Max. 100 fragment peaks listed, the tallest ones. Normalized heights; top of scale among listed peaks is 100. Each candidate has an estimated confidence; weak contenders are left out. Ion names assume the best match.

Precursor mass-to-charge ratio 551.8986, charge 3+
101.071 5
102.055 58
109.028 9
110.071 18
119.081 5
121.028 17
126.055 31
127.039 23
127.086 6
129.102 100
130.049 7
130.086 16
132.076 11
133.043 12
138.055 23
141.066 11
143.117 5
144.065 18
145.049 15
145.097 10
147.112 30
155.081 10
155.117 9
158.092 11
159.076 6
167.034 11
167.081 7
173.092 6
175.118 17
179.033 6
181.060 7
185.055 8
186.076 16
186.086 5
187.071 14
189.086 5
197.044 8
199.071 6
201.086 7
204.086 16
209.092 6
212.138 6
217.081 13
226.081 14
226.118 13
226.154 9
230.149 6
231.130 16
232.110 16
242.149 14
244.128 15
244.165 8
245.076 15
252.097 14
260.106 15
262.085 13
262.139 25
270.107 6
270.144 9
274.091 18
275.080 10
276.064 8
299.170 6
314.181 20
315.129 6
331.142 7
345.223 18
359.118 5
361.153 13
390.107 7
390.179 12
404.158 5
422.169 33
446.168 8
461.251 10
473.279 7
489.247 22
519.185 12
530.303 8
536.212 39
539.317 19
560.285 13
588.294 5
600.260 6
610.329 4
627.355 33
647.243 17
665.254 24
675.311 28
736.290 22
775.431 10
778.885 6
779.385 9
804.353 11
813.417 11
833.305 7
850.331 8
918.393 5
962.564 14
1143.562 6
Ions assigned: 102.055 [imm(E)], 129.102 [y1-H2O], 130.086 [y1-NH3], 133.043 [imm(C(cam))], 147.112 [y1], 212.138 [b2-H2O], 230.149 [b2], 244.128 [y2-H2O], 262.139 [y2], 315.129 [int ENA], 331.142 [int C[+57.0215]VA], 359.118 [int DEN], 361.153 [int TC[+57.0215]V], 390.107 [int NC[+57.0215]D], 390.179 [b3], 404.158 [y3-H2O], 422.169 [y3], 446.168 [int C[+57.0215]VAD], 461.251 [a4], 489.247 [b4], 519.185 [y4-NH3], 536.212 [y4], 560.285 [b5], 647.243 [y5-H2O], 665.254 [y5], 675.311 [b6], 736.290 [y6], 804.353 [b7], 833.305 [y7-NH3], 850.331 [y7], 918.393 [b8]
Best candidate: KTC[+57.0215]VADENAENC[+57.0215]DK
Confidence: secure
Could also be: none
Modified residues: carbamidomethylation on C3 and carbamidomethylation on C12
Calculated mass: 1652.6770 Da
Error: -1.9 ppm
Organism: Rattus norvegicus
Measured neutral mass: 1652.674 Da
Order taken from the database: K1-T2

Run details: Species sampled: Rattus norvegicus. The enzyme used for digestion was trypsin.